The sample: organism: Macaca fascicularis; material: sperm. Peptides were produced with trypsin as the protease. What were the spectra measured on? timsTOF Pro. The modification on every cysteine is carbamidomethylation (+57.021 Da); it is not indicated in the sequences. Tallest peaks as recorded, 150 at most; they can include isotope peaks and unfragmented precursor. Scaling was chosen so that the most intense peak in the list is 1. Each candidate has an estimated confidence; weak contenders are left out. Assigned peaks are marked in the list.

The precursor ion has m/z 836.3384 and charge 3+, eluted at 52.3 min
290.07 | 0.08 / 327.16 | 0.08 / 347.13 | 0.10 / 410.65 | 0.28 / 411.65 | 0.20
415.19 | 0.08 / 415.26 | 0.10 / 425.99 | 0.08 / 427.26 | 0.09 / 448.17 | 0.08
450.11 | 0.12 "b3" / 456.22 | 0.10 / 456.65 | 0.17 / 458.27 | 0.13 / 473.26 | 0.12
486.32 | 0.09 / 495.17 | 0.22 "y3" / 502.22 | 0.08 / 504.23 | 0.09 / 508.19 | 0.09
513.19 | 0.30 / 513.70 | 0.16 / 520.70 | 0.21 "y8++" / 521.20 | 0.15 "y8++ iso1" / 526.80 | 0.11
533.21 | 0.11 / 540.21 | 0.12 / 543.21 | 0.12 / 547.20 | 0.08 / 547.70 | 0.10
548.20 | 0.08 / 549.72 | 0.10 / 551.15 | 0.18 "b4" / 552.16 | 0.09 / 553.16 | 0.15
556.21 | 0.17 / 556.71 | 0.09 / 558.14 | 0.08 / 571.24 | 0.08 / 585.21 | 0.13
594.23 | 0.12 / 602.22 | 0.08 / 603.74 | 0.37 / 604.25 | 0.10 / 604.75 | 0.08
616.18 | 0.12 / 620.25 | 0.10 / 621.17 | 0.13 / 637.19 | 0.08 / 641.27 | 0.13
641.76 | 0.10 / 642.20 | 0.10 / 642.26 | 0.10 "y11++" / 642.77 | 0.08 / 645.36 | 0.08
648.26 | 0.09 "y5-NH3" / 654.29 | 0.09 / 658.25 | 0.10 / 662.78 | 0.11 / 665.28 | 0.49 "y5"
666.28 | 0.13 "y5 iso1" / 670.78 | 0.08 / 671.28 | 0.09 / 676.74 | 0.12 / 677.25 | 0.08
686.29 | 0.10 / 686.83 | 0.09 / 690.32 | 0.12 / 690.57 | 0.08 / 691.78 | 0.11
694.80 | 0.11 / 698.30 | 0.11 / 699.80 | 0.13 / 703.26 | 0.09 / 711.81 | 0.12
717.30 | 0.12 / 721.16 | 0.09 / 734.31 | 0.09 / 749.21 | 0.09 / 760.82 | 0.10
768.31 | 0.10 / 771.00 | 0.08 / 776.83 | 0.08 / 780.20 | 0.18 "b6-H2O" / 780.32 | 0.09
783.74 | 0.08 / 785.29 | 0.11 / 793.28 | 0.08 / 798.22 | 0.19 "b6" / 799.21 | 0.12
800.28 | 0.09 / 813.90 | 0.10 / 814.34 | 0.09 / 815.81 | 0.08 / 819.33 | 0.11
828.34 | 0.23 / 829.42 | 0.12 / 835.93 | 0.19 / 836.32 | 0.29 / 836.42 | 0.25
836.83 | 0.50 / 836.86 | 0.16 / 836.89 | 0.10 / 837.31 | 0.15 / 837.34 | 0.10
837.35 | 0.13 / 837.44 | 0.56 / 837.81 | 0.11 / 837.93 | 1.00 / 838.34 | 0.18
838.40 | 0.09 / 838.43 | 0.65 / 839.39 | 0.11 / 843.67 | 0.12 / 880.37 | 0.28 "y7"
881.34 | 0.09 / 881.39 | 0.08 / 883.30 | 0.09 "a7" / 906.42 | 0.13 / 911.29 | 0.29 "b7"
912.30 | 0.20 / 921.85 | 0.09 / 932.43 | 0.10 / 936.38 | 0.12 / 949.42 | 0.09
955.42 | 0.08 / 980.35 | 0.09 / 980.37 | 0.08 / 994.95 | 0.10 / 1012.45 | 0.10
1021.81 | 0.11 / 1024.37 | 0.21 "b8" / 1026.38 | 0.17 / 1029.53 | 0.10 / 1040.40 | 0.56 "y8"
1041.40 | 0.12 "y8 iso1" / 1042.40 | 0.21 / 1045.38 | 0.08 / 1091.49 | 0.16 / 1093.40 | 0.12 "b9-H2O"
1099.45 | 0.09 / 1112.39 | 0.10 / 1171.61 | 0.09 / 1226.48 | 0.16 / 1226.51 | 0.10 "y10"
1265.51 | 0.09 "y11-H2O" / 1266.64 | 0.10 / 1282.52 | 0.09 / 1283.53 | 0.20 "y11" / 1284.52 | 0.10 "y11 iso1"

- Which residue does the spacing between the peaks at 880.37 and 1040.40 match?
  Taking the difference yields 160.03, in agreement with cysteine (C) with carbamidomethylation, residue mass 160.03.

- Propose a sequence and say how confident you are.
  CCETSCILSLGSVCNTGLCCR
Probability: 0.99

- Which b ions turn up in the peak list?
  b3, b4, b6, b7 and b8.

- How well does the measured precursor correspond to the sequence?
  -10.7 ppm, based on a calculated m/z of 836.3473.